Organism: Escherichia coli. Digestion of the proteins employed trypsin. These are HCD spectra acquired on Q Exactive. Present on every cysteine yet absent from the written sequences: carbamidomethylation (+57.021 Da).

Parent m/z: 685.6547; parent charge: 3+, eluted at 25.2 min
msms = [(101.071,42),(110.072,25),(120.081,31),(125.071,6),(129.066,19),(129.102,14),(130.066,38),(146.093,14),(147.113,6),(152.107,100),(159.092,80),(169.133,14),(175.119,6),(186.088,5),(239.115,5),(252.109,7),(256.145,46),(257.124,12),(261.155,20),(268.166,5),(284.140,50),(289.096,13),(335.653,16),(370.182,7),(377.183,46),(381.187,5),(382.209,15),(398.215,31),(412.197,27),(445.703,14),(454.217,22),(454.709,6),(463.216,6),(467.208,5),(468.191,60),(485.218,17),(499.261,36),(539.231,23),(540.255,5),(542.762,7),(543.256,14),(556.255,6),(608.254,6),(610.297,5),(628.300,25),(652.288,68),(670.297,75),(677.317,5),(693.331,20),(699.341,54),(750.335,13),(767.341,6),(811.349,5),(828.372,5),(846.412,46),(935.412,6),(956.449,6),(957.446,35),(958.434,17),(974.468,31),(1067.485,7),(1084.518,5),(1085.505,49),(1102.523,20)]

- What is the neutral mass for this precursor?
  2053.942 Da, obtained as 3 × (m/z − 1.00728).

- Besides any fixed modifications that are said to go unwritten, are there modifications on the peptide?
  Yes, it has crotonylation on K3.

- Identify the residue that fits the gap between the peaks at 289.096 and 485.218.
  The match is lysine (K) with crotonylation: gap 196.122, residue mass 196.121.

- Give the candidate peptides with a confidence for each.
  QCK(+68.03)ANPWQQFAETHNK, 99%

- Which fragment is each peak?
  101.071 a1+, 110.072 imm H, 120.081 imm F, 129.102 y1-H2O+, 147.113 y1+, 159.092 imm W, 186.088 AN internal, 239.115 TH internal, 252.109 HN internal, 256.145 PW-CO internal, 257.124 QQ internal, 261.155 y2+, 268.166 K(+68.03)A internal, 284.140 PW internal, 289.096 b2+, 335.653 b5++, 381.187 y3-NH3+, 382.209 K(+68.03)AN internal, 398.215 y3+, 412.197 PWQ internal, 467.208 b3-H2O+, 468.191 b3-NH3+, 485.218 b3+, 499.261 y4+, 539.231 b4-NH3+, 540.255 PWQQ internal, 542.762 y9-H2O++, 543.256 y9-NH3++, 556.255 b4+, 610.297 y5-H2O+, 628.300 y5+, 652.288 b5-H2O+, 670.297 b5+, 693.331 y11++, 699.341 y6+, 767.341 b6+, 846.412 y7+, 935.412 b7-H2O+, 956.449 y8-H2O+, 957.446 y8-NH3+, 974.468 y8+, 1084.518 y9-H2O+, 1085.505 y9-NH3+, 1102.523 y9+

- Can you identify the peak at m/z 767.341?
  The m/z 767.341 peak is b6+, meaning the first 6 residues (QCKANP), charge 1+.

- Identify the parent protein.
  Small ribosomal subunit protein bS1 (rpsA, P0AG69), residues 348 to 363.

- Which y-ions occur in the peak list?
  y1, y2, y3, y4, y5, y6, y7, y8, y9 and y11.

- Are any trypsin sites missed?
  Zero missed sites.